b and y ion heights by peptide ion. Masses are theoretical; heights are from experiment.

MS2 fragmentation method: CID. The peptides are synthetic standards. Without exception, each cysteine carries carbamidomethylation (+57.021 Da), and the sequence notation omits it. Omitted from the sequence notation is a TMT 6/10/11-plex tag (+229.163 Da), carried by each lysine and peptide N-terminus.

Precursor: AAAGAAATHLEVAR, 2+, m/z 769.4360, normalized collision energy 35
  246.1561 = 2 [y2]
  301.2073 = 47 [b1]
  345.2245 = 65 [y3]
  372.2444 = 55 [b2]
  413.2325 = 10 [y7²⁺]
  443.2816 = 45 [b3]
  474.2671 = 16 [y4]
  476.2641 = 31 [b9²⁺]
  484.2696 = 4 [y9²⁺]
  500.3030 = 29 [b4]
  532.8062 = 33 [b10²⁺]
  548.2989 = 2 [y11²⁺]
  571.3401 = 51 [b5]
  583.8174 = 16 [y12²⁺]
  587.3511 = 22 [y5]
  597.3275 = 96 [b11²⁺]
  619.3360 = 8 [y13²⁺]
  642.3773 = 47 [b6]
  646.8616 = 55 [b12²⁺]
  682.3802 = 27 [b13²⁺]
  713.4144 = 41 [b7]
  724.4100 = 41 [y6]
  814.4620 = 45 [b8]
  825.4577 = 37 [y7]
  896.4948 = 45 [y8]
  951.5209 = 27 [b9]
  967.5320 = 61 [y9]
  1038.5691 = 29 [y10]
  1064.6050 = 18 [b10]
  1095.5906 = 100 [y11]
  1166.6277 = 59 [y12]
  1193.6476 = 49 [b11]
  1237.6648 = 65 [y13]
  1292.7161 = 10 [b12]
  1363.7532 = 43 [b13]

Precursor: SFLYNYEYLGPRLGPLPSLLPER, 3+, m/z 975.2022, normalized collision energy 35
  317.2022 = 5 [b1]
  401.2143 = 6 [y3]
  464.2707 = 15 [b2]
  511.3057 = 1 [y9²⁺]
  514.2984 = 5 [y4]
  577.3547 = 19 [b3]
  596.3585 = 3 [y11²⁺]
  627.3824 = 4 [y5]
  674.4090 = 3 [y12²⁺]
  714.4145 = 5 [y6]
  722.9354 = 9 [y13²⁺]
  740.4180 = 13 [b4]
  751.4461 = 13 [y14²⁺]
  807.9882 = 10 [y15²⁺]
  811.4672 = 15 [y7]
  854.4610 = 17 [b5]
  866.9484 = 18 [b12²⁺]
  889.5198 = 99 [y16²⁺]
  923.4905 = 9 [b13²⁺]
  924.5513 = 13 [y8]
  952.0012 = 23 [b14²⁺]
  954.0411 = 100 [y17²⁺]
  1000.5276 = 3 [b15²⁺]
  1017.5243 = 10 [b6]
  1021.6041 = 12 [y9]
  1035.5728 = 17 [y18²⁺]
  1057.0696 = 21 [b16²⁺]
  1078.6255 = 22 [y10]
  1092.5942 = 24 [y19²⁺]
  1105.5961 = 3 [b17²⁺]
  1146.5669 = 42 [b7]
  1149.1121 = 17 [b18²⁺]
  1174.1259 = 51 [y20²⁺]
  1191.7096 = 26 [y11]
  1205.6541 = 37 [b19²⁺]
  1230.6680 = 44 [y21²⁺]
  1262.1960 = 36 [b20²⁺]
  1304.2021 = 45 [y22²⁺]
  1309.6302 = 15 [b8]
  1310.7224 = 8 [b21²⁺]
  1347.8107 = 51 [y12]
  1375.2438 = 58 [b22²⁺]
  1422.7142 = 17 [b9]
  1479.7357 = 12 [b10]

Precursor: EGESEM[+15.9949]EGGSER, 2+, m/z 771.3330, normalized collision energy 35
  505.2365 = 100 [y5]
  545.2769 = 67 [b3]
  761.3515 = 33 [b5]
  997.3891 = 33 [y9]
  1037.4294 = 67 [b7]

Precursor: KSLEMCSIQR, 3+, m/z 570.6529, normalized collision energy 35
  175.1190 = 10 [y1]
  252.1505 = 2 [y4²⁺]
  294.2177 = 10 [b1²⁺]
  303.1775 = 4 [y2]
  337.7337 = 18 [b2²⁺]
  394.2757 = 22 [b3²⁺]
  416.2616 = 4 [y3]
  458.7970 = 82 [b4²⁺]
  503.2936 = 12 [y4]
  518.7493 = 2 [y8²⁺]
  524.3173 = 27 [b5²⁺]
  562.2654 = 12 [y9²⁺]
  587.4281 = 6 [b1]
  604.3326 = 35 [b6²⁺]
  647.8486 = 100 [b7²⁺]
  663.3243 = 16 [y5]
  674.4601 = 4 [b2]
  704.3906 = 43 [b8²⁺]
  768.4199 = 67 [b9²⁺]
  794.3647 = 31 [y6]
  916.5868 = 4 [b4]
  923.4073 = 22 [y7]
  1036.4915 = 6 [y8]
  1123.5234 = 12 [y9]

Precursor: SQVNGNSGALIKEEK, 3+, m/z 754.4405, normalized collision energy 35
  317.2022 = 18 [b1]
  376.2757 = 75 [y1]
  445.2608 = 32 [b2]
  496.3130 = 46 [y4²⁺]
  505.3183 = 39 [y2]
  544.3292 = 46 [b3]
  552.8551 = 25 [y5²⁺]
  609.3971 = 43 [y6²⁺]
  634.3609 = 46 [y3]
  644.9156 = 21 [y7²⁺]
  658.3721 = 21 [b4]
  673.4264 = 43 [y8²⁺]
  715.3936 = 11 [b5]
  716.9424 = 57 [y9²⁺]
  773.9639 = 14 [y10²⁺]
  802.4746 = 39 [y11²⁺]
  814.4802 = 79 [b12²⁺]
  829.4365 = 18 [b6]
  859.4961 = 79 [y12²⁺]
  879.0015 = 61 [b13²⁺]
  909.0303 = 54 [y13²⁺]
  916.4686 = 14 [b7]
  943.5228 = 100 [b14²⁺]
  973.0596 = 18 [y14²⁺]
  973.4901 = 32 [b8]
  991.6188 = 50 [y4]
  1044.5271 = 100 [b9]
  1104.7029 = 29 [y5]
  1157.6112 = 11 [b10]
  1217.7870 = 7 [y6]
  1270.6953 = 18 [b11]
  1288.8241 = 4 [y7]
  1345.8456 = 4 [y8]

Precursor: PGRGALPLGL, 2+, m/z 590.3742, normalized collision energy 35
  189.1234 = 3 [y2]
  302.2074 = 3 [y3]
  334.7057 = 9 [b5²⁺]
  384.2444 = 2 [b2]
  391.2477 = 29 [b6²⁺]
  399.2602 = 40 [y4]
  439.7741 = 71 [b7²⁺]
  496.3161 = 100 [b8²⁺]
  512.3442 = 9 [y5]
  524.8269 = 94 [b9²⁺]
  540.3455 = 7 [b3]
  597.3670 = 2 [b4]
  640.4028 = 4 [y7]
  668.4041 = 11 [b5]
  781.4882 = 71 [b6]
  796.5040 = 2 [y8]
  853.5254 = 3 [y9]
  991.6250 = 9 [b8]
  1048.6465 = 4 [b9]

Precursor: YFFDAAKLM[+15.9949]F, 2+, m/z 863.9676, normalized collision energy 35
  313.1216 = 1 [y2]
  393.2336 = 16 [b1]
  540.3019 = 15 [b2]
  651.3683 = 46 [b7²⁺]
  667.8544 = 2 [y9²⁺]
  687.3704 = 11 [b3]
  707.9104 = 79 [b8²⁺]
  781.4281 = 57 [b9²⁺]
  783.4636 = 8 [y4]
  802.3973 = 100 [b4]
  854.5007 = 20 [y5]
  873.4344 = 7 [b5]
  925.5378 = 51 [y6]
  944.4716 = 10 [b6]
  1040.5648 = 9 [y7]
  1187.6332 = 10 [y8]
  1301.7294 = 4 [b7]
  1334.7017 = 12 [y9]
  1414.8135 = 2 [b8]

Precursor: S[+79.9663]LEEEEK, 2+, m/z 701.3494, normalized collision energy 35
  376.2757 = 83 [y1]
  382.2054 = 1 [y4²⁺]
  397.1686 = 61 [b1]
  446.7267 = 5 [y5²⁺]
  503.2687 = 2 [y6²⁺]
  505.3183 = 72 [y2]
  510.2526 = 4 [b2]
  634.3609 = 100 [y3]
  639.2952 = 93 [b3]
  763.4035 = 94 [y4]
  768.3378 = 45 [b4]
  892.4461 = 67 [y5]
  897.3804 = 35 [b5]
  1005.5302 = 76 [y6]
  1026.4230 = 28 [b6]

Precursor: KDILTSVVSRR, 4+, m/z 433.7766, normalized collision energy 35
  175.1190 = 29 [y1]
  209.6297 = 3 [y3²⁺]
  259.1639 = 16 [y4²⁺]
  294.2177 = 9 [b1²⁺]
  308.6981 = 9 [y5²⁺]
  331.2201 = 3 [y2]
  344.2171 = 4 [y9³⁺]
  351.7312 = 100 [b2²⁺]
  352.2141 = 46 [y6²⁺]
  402.7379 = 15 [y7²⁺]
  408.2732 = 50 [b3²⁺]
  418.2521 = 41 [y3]
  459.2800 = 14 [y8²⁺]
  464.8152 = 22 [b4²⁺]
  515.3391 = 76 [b5²⁺]
  517.3205 = 30 [y4]
  519.9958 = 43 [b10³⁺]
  558.8551 = 55 [b6²⁺]
  573.3355 = 15 [y10²⁺]
  608.3893 = 30 [b7²⁺]
  616.3889 = 3 [y5]
  657.9235 = 11 [b8²⁺]
  701.4395 = 10 [b9²⁺]
  702.4550 = 5 [b2]
  703.4210 = 2 [y6]
  804.4686 = 2 [y7]